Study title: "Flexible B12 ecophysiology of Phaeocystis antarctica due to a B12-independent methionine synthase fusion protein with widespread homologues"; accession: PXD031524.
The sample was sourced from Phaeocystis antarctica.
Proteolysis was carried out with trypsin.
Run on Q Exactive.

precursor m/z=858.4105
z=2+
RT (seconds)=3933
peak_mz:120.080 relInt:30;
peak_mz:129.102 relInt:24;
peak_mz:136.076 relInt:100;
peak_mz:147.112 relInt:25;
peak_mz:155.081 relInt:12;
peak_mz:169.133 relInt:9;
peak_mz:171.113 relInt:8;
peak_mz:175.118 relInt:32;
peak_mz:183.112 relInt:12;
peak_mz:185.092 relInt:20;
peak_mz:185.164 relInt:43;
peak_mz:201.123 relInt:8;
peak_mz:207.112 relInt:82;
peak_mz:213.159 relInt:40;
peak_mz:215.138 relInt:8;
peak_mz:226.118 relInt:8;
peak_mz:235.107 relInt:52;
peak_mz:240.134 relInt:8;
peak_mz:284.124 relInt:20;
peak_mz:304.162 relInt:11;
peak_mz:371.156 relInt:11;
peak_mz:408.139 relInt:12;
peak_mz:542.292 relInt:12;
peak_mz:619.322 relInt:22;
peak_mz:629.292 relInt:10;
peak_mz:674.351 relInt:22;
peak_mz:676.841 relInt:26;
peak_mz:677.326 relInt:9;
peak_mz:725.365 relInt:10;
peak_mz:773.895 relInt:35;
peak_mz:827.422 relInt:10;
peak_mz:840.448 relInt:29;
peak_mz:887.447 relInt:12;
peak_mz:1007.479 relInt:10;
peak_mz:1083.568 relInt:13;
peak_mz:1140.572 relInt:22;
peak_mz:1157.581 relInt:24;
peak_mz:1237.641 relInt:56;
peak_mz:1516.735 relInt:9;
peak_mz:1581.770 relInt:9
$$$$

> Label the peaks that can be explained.
y1 +K = 147.112; y7 = 887.447; y9 +PV = 1083.568; y9(2+) = 542.292; y11 +PG = 1237.641; y11(2+) = 619.322; y12(2+) +D = 676.841; b2 +AY = 235.107; y1-H2O = 129.102; a2 = 207.112; internal PG = 155.081; internal VT-H2O = 183.112; internal VT = 201.123; internal YED = 408.139; internal PGPVYD = 629.292; imm. Y = 136.076

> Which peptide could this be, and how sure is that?
AYEDPGPVYDVVTYK [99%]

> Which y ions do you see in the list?
y1, y7, y9, y11 and y12.